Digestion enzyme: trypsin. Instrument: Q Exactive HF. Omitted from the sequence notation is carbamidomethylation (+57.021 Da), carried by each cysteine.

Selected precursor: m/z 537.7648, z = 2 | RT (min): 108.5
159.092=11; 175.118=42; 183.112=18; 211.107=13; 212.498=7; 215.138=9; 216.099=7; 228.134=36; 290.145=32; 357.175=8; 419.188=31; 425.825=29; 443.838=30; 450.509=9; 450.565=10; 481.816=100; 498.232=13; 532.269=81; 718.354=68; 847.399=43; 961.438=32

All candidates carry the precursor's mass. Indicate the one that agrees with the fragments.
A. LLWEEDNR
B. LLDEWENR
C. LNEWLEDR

Option C. Series b and y, matched ions: 2 for A, 2 for B and 9 for C.

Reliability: 99%
Fragment assignments: 159.092 -> imm. W | 175.118 -> y1 | 211.107 -> b2-NH3 | 228.134 -> b2 | 290.145 -> y2 | 357.175 -> b3 | 419.188 -> y3 | 532.269 -> y4 | 718.354 -> y5 | 847.399 -> y6 | 961.438 -> y7